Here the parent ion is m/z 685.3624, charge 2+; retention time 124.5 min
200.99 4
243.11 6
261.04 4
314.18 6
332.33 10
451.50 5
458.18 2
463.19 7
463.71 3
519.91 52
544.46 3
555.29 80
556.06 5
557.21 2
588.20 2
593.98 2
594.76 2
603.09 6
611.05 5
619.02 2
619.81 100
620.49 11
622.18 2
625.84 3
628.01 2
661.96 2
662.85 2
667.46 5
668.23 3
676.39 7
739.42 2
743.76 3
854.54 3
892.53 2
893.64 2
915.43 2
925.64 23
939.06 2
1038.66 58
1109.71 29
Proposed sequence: (tmtpro)-TAFDDAIAEL, 99%
Mods: a TMTpro tag on the N-terminus
Chemical formula: C55[13C]7H97N11[15N]2O21
Calculated monoisotopic mass: 1368.7098 Da
Error: +0.4 ppm
Share of listed intensity explained: 27%
Bond coverage: 6 of 9
Protein match: 14-3-3 protein gamma (Ywhag, P61982)
Location: 199-208
Species: Mus musculus
Precursor neutral mass: 1368.710 Da
Specificity: one end was not made by the enzyme
Stretches of unproven order: T1-A2, F3-D4, E9-L10
What each peak is: y3 (332.33), y8 (893.64), b4 (739.42), b5 (854.54), b6 (925.64), b7 (1038.66), b8 (1109.71)

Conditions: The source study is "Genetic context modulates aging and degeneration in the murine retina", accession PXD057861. The sample under study is from Mus musculus. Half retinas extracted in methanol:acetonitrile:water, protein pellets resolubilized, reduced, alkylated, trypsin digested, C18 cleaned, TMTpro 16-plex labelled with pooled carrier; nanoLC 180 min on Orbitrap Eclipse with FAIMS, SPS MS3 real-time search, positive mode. Sample details: material: retina; mixed conditions: nine mouse strains at 4, 12 and 18 months, both sexes, plus pooled carrier channel. Proteolysis: trypsin. Fragment spectra were generated by CID and measured on Orbitrap Eclipse. Fragments were measured at unit resolution, so match them within 0.5 m/z.